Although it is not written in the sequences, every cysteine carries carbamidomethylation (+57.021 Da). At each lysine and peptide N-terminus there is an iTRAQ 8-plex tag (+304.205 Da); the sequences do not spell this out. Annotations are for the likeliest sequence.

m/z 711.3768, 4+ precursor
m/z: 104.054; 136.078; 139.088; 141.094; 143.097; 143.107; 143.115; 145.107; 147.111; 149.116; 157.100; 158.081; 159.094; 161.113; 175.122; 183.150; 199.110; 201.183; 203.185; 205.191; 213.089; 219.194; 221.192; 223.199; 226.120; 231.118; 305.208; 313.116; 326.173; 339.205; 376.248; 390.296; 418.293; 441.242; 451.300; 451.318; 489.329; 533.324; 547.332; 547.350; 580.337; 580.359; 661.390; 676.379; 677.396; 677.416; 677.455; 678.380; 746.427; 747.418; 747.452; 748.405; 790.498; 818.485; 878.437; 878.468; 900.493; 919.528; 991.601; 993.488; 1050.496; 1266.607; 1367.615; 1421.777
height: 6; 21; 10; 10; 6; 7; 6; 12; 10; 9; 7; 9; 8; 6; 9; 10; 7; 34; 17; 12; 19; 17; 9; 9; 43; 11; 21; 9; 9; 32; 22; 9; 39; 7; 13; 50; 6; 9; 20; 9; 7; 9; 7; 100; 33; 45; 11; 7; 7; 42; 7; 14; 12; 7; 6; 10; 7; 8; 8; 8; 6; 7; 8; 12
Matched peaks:
y(1): 451.318
y(2): 580.359
y(3): 677.416
y(3)++: 339.205
y(4): 790.498
b(1): 418.293
b(2): 547.332
b(3): 676.379
b(4): 747.418
b(5): 878.468
b(6): 993.488
b(7): 1050.496
b(9): 1266.607
b(10): 1367.615
a(1): 390.296
M immonium: 104.054
Plausible peptides: {"IEEAMDGSETPQLFTVLPEK": 0.99}
Elemental formula: C112[13C]14H204N28[15N]2O41S; Calculated monoisotopic mass: 2841.4931 Da; Error: -5.3 ppm; Bonds covered: 13 of 19; Protein: PSP proline-rich domain-containing protein (SF3B2, A0ABI8ART7); Residues: 772-791; Taxon: Felis catus; Measured neutral mass: 2841.478 Da; Stretches of unproven order: S8-E9, P11-V16

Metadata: Species: Felis catus. The sample: time: 7 days post-infection. The digesting enzyme was trypsin. The instrument used was TripleTOF 5600.